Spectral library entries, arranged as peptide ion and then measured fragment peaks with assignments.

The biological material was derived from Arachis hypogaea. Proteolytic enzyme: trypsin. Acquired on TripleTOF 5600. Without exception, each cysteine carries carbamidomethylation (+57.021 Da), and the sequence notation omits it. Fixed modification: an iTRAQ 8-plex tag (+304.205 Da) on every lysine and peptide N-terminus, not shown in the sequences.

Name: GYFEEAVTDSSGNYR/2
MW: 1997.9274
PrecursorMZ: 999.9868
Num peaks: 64
136.075 18 imm(Y)
141.095 16
143.106 20
145.103 12
147.112 20
175.118 30 y1
201.187 28
219.193 42
275.136 10
305.211 24 whole tag
321.154 10 y2-NH3
323.219 10
338.184 16 y2
347.172 12
362.223 32
362.232 10 b1
362.241 20
416.177 12
420.236 10
437.254 13
452.291 18
497.289 10
497.303 40 a2
509.245 20 y4
525.300 44 b2
545.227 16
568.252 9
596.287 14 y5
638.346 12
641.268 8
644.371 10 a3
665.289 10 y6-H2O
672.359 29 b3
683.303 100 y6
683.329 38
798.340 20 y7
801.402 32 b4
881.402 16
881.451 16
882.362 10 y8-NH3
895.440 18
898.468 9
899.361 16
899.408 25
930.451 23 b5
981.445 12 y9-NH3
990.990 22
991.474 14 p-NH3++
997.345 12
1069.489 22 y10
1069.537 23
1070.471 18
1100.532 30
1100.598 16
1198.484 12
1198.536 14 y11
1198.583 9
1199.491 18
1316.612 16
1316.641 24 b9
1327.579 36 y12
1474.619 38 y13
1474.693 16
1475.718 12
Conf.: 0.99

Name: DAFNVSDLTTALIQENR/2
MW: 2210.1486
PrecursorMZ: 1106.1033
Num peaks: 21
201.182 1
289.160 2 y2
420.236 8 b1
491.272 3 b2
546.266 1 y4
610.341 1 a3
638.338 3 b3
659.342 2 y5
752.359 1
752.384 3 b4
843.464 1 y7
851.453 3 b5
1053.509 3 b7
1158.613 2
1158.645 4 y10
1360.689 4 y12
1360.724 2
1459.761 1 y13
1459.796 1
2193.128 6
2211.140 100 p
Conf.: 0.99

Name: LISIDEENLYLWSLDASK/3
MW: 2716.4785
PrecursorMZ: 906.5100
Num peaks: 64
130.068 28
136.076 64 imm(Y)
141.094 21
143.102 15
145.105 16
147.110 16
159.092 58 imm(W)
175.120 15
201.122 17 internal IS
201.182 42
205.191 21
219.194 41
221.195 19
245.082 18
253.085 20
255.086 65
257.096 15
259.091 50 internal EE
302.160 14
305.206 19
314.138 22
387.194 17
390.304 15 a1
418.294 100 b1
451.310 42 y1
451.329 34
517.235 15
531.352 18
531.374 67 b2
538.339 46 y2
538.362 24
609.365 29
609.389 37 y3
618.407 35 b3
688.292 14
724.399 30
724.414 23 y4
731.476 19
731.506 24 b4
766.453 18
837.517 15
846.502 27
846.530 21 b5
846.565 19
924.517 31
924.542 28 y6
924.578 14
960.527 29
960.556 32
975.555 30 b6
975.581 23
1104.608 62 b7
1110.613 18 y7
1218.615 19
1218.656 42 b8
1218.701 24
1219.596 21
1219.635 15
1223.684 15 y8
1331.692 20
1331.728 27
1331.736 33 b9
1331.778 39
1494.786 29 b10
Conf.: 0.99

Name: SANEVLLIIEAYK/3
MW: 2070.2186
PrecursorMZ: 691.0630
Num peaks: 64
136.075 11 imm(Y)
143.101 7
145.105 10
199.178 14 internal LL-CO
201.183 28
203.186 6
205.189 5
215.117 5
215.137 8 internal IE-CO
219.191 17
221.199 5
223.198 5
227.175 10 internal LL
243.132 9 internal IE
305.213 7 whole tag
374.233 5
392.240 11 b1
451.305 25
451.324 30 y1
459.762 16
463.278 10 b2
468.268 4
505.328 6
522.355 6
577.319 19 b3
577.346 5
614.379 32 y2
678.349 8
678.368 8 a4
678.386 4
685.392 5
685.414 18 y3
685.446 7
686.401 5
705.356 5
706.349 58
706.364 12
706.370 55 b4
706.397 9
777.438 11 a5
787.419 4 b5-H2O
796.457 7 y4-H2O
804.405 4
804.448 4
805.428 17
805.432 100 b5
814.431 8
814.460 16 y4
814.484 6
890.509 5
918.499 66
918.529 51 b6
919.478 5
919.548 6
927.523 11
927.552 11 y5
927.572 7
1031.572 23
1031.595 7
1031.608 41 b7
1031.642 8
1032.557 5
1144.672 7
1144.703 8 b8
Conf.: 0.99